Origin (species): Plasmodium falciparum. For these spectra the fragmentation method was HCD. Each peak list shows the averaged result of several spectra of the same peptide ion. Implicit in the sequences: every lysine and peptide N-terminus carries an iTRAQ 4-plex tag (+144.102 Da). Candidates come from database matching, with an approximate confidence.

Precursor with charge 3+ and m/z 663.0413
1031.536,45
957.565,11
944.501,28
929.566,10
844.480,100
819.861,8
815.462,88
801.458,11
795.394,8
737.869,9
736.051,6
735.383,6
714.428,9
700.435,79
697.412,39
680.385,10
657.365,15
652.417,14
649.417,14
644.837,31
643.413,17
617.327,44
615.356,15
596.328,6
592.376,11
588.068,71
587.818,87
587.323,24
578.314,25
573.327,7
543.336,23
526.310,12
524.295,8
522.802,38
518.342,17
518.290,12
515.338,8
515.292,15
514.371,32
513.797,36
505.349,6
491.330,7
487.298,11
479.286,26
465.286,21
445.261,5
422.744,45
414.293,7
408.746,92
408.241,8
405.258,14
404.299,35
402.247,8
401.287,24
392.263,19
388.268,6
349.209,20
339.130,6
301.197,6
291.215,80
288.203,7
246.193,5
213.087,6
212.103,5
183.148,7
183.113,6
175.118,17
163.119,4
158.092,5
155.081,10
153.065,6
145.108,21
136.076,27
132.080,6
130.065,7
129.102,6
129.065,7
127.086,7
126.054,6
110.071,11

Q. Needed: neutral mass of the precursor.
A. That works out to 1986.102 Da: (m/z − 1.00728) × 3.

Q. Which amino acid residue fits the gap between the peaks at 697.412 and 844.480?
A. The two peaks differ by 147.068; this matches phenylalanine (F), residue mass 147.068.

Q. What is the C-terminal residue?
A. Arginine (R).

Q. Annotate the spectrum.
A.
ion	m/z
y1 +R	175.118
y2 +L	288.203
y3 +I	401.287
y4 +I	514.371
y5 +E	643.413
y6 +G	700.435
b2 +LR	414.293
b3 +E	543.336
b5 +PG	697.412
b5^2	349.209
b6 +F	844.480
b6^2	422.744
b7 +I	957.565
b7^2	479.286
b8^2 +S	522.802
b9^2 +E	587.323
y1-NH3	158.092
b3-NH3	526.310
b5-NH3	680.385
b8-H2O^2	513.797
b9-H2O^2	578.314
a3	515.338
a7	929.566
prec-NH3^3	657.365
whole tag	145.108

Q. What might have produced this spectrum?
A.
1. LREPGFISENGEIILR	confident

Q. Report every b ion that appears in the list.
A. b2, b3, b5, b6, b7, b8 and b9.

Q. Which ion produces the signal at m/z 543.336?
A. m/z 543.336 = b3; the first 3 residues (LRE), charge 1+.

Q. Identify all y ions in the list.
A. y1, y2, y3, y4, y5 and y6.